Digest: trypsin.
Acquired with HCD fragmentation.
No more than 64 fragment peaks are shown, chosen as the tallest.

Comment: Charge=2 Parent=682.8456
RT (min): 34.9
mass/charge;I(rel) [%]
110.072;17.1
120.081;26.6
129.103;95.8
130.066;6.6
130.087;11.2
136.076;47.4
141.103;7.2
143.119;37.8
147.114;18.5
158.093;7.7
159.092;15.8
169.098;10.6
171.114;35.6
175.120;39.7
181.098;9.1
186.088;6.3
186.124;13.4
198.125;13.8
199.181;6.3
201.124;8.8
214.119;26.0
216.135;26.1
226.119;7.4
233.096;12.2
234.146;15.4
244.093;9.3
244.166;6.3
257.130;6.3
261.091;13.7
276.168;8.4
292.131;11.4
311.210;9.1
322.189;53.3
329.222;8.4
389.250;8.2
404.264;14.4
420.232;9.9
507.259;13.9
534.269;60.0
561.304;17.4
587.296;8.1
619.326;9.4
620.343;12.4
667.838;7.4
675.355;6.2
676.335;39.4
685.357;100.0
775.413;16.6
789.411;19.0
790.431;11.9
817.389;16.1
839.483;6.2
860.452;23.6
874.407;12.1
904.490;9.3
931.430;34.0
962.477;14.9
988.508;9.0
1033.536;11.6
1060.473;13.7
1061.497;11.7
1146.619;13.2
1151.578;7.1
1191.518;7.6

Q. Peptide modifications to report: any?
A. The answer is yes: deamidation on N7.

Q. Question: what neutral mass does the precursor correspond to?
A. 1363.677 Da, the result of (m/z minus 1.00728) times 2.

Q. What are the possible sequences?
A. VNYQAIN(deam)GDTLR
Confidence in the match: firm, 99%
Close rivals: -

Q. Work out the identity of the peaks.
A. y1 at 175.12 | y3 at 389.25 | y5 at 561.30 | y6 at 676.34 | y7 at 789.41 | y8 at 860.45 | y9 at 988.51 | y10 at 1151.58 | b2 at 214.12 | y1-NH3 at 158.09 | b10-NH3 at 1060.47 | a2 at 186.12 | imm(Y) at 136.08